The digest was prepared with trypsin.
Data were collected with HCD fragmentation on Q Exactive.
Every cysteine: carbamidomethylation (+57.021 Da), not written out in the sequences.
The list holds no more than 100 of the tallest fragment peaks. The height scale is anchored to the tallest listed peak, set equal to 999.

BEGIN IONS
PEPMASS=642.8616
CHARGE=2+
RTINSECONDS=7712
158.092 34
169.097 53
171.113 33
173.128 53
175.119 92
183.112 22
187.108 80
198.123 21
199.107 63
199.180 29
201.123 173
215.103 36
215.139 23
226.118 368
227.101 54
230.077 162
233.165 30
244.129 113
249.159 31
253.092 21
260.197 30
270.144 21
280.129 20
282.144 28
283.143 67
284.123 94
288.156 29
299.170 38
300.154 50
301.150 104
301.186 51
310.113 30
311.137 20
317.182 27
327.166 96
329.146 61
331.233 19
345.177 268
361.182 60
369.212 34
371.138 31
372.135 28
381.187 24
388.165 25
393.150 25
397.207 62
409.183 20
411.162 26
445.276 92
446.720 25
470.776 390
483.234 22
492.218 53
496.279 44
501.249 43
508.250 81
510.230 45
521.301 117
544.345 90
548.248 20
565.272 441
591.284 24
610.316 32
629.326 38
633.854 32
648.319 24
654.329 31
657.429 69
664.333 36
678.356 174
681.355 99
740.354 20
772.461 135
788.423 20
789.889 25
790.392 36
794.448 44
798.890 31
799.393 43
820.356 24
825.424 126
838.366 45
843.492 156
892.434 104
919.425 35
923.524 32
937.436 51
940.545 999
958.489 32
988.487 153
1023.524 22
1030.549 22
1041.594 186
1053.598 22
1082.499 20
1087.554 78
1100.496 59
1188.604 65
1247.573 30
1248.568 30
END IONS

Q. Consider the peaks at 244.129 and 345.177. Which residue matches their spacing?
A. Spacing 101.048 -> threonine (T), residue mass 101.048.

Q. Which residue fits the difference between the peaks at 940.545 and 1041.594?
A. The spacing of 101.049 matches threonine (T), whose residue mass is 101.048.

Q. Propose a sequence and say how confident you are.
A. GSVTPADIVNALK - almost certain, 99%

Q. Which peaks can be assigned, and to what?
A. 260.197 y2 | 331.233 y3 | 445.276 y4 | 544.345 y5 | 657.429 y6 | 772.461 y7 | 843.492 y8 | 940.545 y9 | 470.776 y9^2 | 1041.594 y10 | 521.301 y10^2 | 244.129 b3 | 345.177 b4 | 923.524 y9-NH3 | 226.118 b3-H2O | 327.166 b4-H2O | 317.182 a4 | 633.854 p-H2O^2 | 169.097 internal PA | 171.113 internal TP-CO | 173.128 internal VT-CO | 183.112 internal VT-H2O | 187.108 internal SV | 199.107 internal TP | 201.123 internal VT | 270.144 internal TPA | 284.123 internal PAD | 288.156 internal SVT | 299.170 internal NAL | 300.154 internal ADI | 369.212 internal VTPA | 397.207 internal PADI | 496.279 internal PADIV | 610.316 internal PADIVN

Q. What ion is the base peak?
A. You are looking at y9 at m/z 940.545, which corresponds to the last 9 residues (PADIVNALK), charge 1+.

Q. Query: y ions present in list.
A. y2, y3, y4, y5, y6, y7, y8, y9 and y10.

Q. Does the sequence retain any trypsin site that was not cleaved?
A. No site was missed.

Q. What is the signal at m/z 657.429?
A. Ion: y6. m/z: 657.429. Corresponds to the last 6 residues (IVNALK), charge 1+.